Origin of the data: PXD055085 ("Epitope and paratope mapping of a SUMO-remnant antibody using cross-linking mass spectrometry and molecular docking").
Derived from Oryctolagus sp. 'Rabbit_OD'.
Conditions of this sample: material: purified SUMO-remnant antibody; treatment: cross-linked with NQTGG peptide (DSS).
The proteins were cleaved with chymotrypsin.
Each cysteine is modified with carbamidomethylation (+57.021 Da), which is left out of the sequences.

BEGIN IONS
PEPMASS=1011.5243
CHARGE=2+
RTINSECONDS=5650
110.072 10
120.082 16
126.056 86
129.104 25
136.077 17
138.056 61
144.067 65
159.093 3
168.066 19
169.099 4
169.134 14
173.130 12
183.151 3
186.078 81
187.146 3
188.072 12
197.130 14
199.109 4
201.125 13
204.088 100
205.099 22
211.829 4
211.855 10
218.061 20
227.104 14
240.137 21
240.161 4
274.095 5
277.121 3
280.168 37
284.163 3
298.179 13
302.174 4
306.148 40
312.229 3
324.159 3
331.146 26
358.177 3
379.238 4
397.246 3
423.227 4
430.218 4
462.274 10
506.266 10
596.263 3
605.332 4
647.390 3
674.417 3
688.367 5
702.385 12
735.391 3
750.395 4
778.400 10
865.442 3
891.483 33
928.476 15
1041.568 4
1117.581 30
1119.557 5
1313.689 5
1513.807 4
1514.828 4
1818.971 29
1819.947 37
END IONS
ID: GCLVKGYLPEPVTVTW with O-linked sugar of composition HexNAc1 (+203.079 Da); the site is not settled (strong, 90%)
Neutral mass: 2021.034 Da
Annotation:
ion	m/z
y1	205.099
y2	306.148
y4	506.266
y5	605.332
y6	702.385
y8	928.476
y9	1041.568
b2	218.061
b3	331.146
b4	430.218
b7	778.400
b8	891.483
b10	1117.581
b12	1313.689
b14	1513.807
HexNAc fragment oxonium	138.056
HexNAc fragment oxonium	144.067
HexNAc-2H2O oxonium	168.066
HexNAc-H2O oxonium	186.078
HexNAc oxonium	204.088
Y0	1818.971
internal PV-28	169.134
internal VT-28	173.130
internal PV	197.130
internal PE-28	199.109
internal VT	201.125
internal PE	227.104
internal PVT-18	280.168
internal TVT-18	284.163
internal PVT	298.179
internal TVT	302.174
internal PEP	324.159
internal PVTV	397.246
internal PEPV	423.227
internal KGYL	462.274
imm Y	136.077
imm W	159.093